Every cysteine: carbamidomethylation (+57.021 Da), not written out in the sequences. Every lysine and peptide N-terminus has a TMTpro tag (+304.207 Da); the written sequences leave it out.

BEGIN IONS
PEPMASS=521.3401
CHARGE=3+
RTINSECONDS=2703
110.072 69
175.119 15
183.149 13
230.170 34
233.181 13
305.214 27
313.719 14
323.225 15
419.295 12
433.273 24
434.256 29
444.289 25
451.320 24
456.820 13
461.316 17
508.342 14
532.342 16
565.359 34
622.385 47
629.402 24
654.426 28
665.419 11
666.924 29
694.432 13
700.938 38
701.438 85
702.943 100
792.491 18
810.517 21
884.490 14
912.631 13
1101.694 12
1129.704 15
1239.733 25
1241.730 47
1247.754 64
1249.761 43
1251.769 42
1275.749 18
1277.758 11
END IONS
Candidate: RPIVGLGGGK
Confidence: 99%
Modified residues: only the fixed ones
Molecular formula: C58[13C]14H126N16[15N]4O17
Monoisotopic mass: 1560.9961 Da
Precursor error: +1.5 ppm
Intensity explained: 21%
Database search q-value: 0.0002
Species: Homo sapiens
Residues whose order the peaks leave open: P2-V4, G5-L6
What each peak is: y4 (622.385), y3 (565.359), b3-NH3 (654.426), whole tag (305.214), y1 (451.320), b5-NH3 (810.517), y6 (792.491), b1 (461.316), y2 (508.342), y9 (1101.694)

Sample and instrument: The sample: organism: Homo sapiens; influenza A virus; strain: A549; material: cells; fraction: F14. Proteins were digested with trypsin. The technique used to fragment the peptides was HCD.